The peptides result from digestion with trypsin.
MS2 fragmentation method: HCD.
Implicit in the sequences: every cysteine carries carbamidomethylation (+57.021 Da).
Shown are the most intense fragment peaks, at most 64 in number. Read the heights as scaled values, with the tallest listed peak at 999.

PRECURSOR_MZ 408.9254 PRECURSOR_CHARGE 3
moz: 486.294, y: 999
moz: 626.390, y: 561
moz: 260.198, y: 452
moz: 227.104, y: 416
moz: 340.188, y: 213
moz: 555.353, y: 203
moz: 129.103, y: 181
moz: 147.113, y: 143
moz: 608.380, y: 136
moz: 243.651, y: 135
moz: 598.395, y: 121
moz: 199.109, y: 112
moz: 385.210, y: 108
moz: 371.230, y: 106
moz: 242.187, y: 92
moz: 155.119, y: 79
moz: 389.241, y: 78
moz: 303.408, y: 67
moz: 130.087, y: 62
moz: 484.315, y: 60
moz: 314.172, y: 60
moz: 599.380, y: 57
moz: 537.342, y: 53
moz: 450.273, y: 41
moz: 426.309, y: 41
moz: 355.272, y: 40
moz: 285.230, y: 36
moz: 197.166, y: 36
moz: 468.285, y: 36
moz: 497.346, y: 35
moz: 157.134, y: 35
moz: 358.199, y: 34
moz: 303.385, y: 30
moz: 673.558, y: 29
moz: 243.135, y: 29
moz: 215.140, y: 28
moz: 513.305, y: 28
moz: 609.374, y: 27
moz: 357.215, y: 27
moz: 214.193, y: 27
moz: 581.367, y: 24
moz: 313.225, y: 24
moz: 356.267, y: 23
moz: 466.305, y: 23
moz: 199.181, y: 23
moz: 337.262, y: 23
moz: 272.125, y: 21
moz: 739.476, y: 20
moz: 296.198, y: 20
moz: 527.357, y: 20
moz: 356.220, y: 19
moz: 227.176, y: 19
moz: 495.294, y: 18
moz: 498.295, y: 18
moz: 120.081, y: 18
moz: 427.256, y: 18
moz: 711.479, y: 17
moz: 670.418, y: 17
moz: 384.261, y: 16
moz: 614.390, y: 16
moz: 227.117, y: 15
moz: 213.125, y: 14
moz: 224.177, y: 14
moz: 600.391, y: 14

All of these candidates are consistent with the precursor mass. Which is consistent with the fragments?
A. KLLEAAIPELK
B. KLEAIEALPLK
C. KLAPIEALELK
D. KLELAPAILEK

KLLEAAIPELK, labeled A. The b and y ion matches total 14 for A, 6 for B, 5 for C and 7 for D.

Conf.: high, 99%
Peaks accounted for:
| m/z | ion |
|---|---|
| 147.113 | y1 |
| 260.198 | y2 |
| 389.241 | y3 |
| 486.294 | y4 |
| 243.651 | y4(2+) |
| 599.380 | y5 |
| 670.418 | y6 |
| 371.230 | y7(2+) |
| 242.187 | b2 |
| 355.272 | b3 |
| 484.315 | b4 |
| 555.353 | b5 |
| 626.390 | b6 |
| 739.476 | b7 |
| 129.103 | y1-H2O |
| 130.087 | y1-NH3 |
| 468.285 | y4-H2O |
| 581.367 | y5-H2O |
| 224.177 | b2-H2O |
| 337.262 | b3-H2O |
| 466.305 | b4-H2O |
| 537.342 | b5-H2O |
| 608.380 | b6-H2O |
| 214.193 | a2 |
| 527.357 | a5 |
| 598.395 | a6 |
| 711.479 | a7 |
| 199.109 | int PE-CO |
| 199.181 | int LL-CO |
| 215.140 | int LE-CO |
| 227.104 | int PE |
| 227.176 | int LL |
| 243.135 | int LE |
| 272.125 | int EAA |
| 314.172 | int LEA |
| 340.188 | int IPE |
| 356.220 | int LLE |
| 385.210 | int LEAA |
| 427.256 | int LLEA |